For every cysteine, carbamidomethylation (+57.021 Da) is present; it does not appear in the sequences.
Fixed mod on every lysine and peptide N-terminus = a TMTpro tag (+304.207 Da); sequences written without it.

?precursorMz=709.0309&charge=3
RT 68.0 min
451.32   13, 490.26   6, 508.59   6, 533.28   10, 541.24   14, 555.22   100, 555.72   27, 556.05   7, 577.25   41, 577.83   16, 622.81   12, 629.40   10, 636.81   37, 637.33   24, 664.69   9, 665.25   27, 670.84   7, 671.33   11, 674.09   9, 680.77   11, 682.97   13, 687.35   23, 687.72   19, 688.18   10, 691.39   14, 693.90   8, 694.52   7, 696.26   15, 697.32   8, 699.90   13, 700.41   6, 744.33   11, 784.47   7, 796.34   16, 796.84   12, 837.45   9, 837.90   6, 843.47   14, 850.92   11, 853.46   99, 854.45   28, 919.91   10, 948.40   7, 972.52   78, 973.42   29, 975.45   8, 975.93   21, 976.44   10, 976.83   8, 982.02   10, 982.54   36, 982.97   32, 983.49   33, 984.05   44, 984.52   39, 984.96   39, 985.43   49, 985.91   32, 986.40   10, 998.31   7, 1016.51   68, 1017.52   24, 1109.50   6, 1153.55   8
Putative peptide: VEYFEHYGGSNLHLR [99%]
PTMs: only the fixed ones | Calculated monoisotopic mass: 2124.0713 Da | Share of listed intensity explained: 50% | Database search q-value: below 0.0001 | Protein match: Beta-galactosidase (KY5_7374, A0A291QLF4) | Location: 157-171 | Neutral mass: 2124.071 Da | Order taken from the database: V1-E2, S10-L12
Annotation:
451.32   13 "?", 490.26   6 "?", 508.59   6 "y(9)(2+)", 533.28   10 "b(2)", 541.24   14 "?", 555.22   100 "b(6)(2+)", 555.72   27 "?", 556.05   7 "?", 577.25   41 "y(10)(2+)", 577.83   16 "?", 622.81   12 "?", 629.40   10 "?", 636.81   37 "b(7)(2+)", 637.33   24 "?", 664.69   9 "?", 665.25   27 "b(8)(2+)", 670.84   7 "?", 671.33   11 "?", 674.09   9 "?", 680.77   11 "?", 682.97   13 "?", 687.35   23 "?", 687.72   19 "?", 688.18   10 "?", 691.39   14 "?", 693.90   8 "b(9)(2+)", 694.52   7 "?", 696.26   15 "b(3)", 697.32   8 "b(3) M+1", 699.90   13 "?", 700.41   6 "?", 744.33   11 "?", 784.47   7 "?", 796.34   16 "y(7)", 796.84   12 "y(13)(2+)", 837.45   9 "?", 837.90   6 "?", 843.47   14 "b(4)", 850.92   11 "b(12)(2+)", 853.46   99 "y(8)", 854.45   28 "y(8) M+1", 919.91   10 "b(13)(2+)", 948.40   7 "?", 972.52   78 "b(5)", 973.42   29 "b(5) M+1", 975.45   8 "?", 975.93   21 "b(14)(2+)", 976.44   10 "?", 976.83   8 "?", 982.02   10 "?", 982.54   36 "?", 982.97   32 "?", 983.49   33 "?", 984.05   44 "?", 984.52   39 "?", 984.96   39 "?", 985.43   49 "?", 985.91   32 "?", 986.40   10 "?", 998.31   7 "?", 1016.51   68 "y(9)", 1017.52   24 "y(9) M+1", 1109.50   6 "b(6)", 1153.55   8 "y(10)"

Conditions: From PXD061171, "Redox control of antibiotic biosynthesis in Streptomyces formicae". The specimen is from Streptomyces formicae. Sample details: material: whole-cell biomass; medium: SFM agar; time: 5 days growth. Proteolysis was carried out with trypsin. The mass spectrometer used was Orbitrap Eclipse, with CID as the fragmentation method. The fragment scans are low resolution (about ±0.5 m/z).